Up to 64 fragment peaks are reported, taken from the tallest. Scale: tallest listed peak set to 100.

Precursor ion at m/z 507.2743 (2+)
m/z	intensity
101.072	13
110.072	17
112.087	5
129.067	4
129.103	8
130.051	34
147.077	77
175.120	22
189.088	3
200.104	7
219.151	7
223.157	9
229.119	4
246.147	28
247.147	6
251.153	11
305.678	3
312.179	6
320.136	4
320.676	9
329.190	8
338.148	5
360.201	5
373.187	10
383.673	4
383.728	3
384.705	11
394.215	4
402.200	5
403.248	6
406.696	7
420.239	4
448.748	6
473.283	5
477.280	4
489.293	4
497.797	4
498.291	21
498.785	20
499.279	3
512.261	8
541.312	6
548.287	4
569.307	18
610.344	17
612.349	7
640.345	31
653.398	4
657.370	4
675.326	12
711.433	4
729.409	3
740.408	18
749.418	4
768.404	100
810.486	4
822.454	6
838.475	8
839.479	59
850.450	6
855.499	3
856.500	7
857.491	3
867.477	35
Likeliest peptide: SERPVAQVQ
Conf.: 98%
Close rivals: none
Modified residues: none
Bond coverage: 5 of 8
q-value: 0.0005
Protein: Large ribosomal subunit protein bL27 (rpmA, A0A8S0WDP5)
Position in protein: 91-99
Cleavage: one end was not made by the enzyme
Residues the ladder does not order: S1-R3, P4-V5
Ion assignments:
immonium Q	101.072
immonium R-NH3	112.087
y1-H2O	129.067
y1-NH3	130.051
y1	147.077
a2	189.088
internal AQ	200.104
y2-NH3	229.119
y2	246.147
b6^2	320.676
b3	373.187
b7^2	384.705
a5	541.312
b5	569.307
a6	612.349
b6	640.345
a7	740.408
b7	768.404
a8	839.479
b8-NH3	850.450
b8	867.477

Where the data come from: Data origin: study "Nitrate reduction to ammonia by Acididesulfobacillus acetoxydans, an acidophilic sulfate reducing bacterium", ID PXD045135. Origin (species): Acididesulfobacillus acetoxydans. Conditions of this sample: strain: DSM 29876; material: cells; medium: anoxic basal medium with glycerol and yeast extract; time: mid-exponential phase; treatment: sulfate as electron acceptor (20 mM sulfate). Digest: trypsin. Tandem mass spectra were obtained on Orbitrap Exploris 480 by means of HCD fragmentation.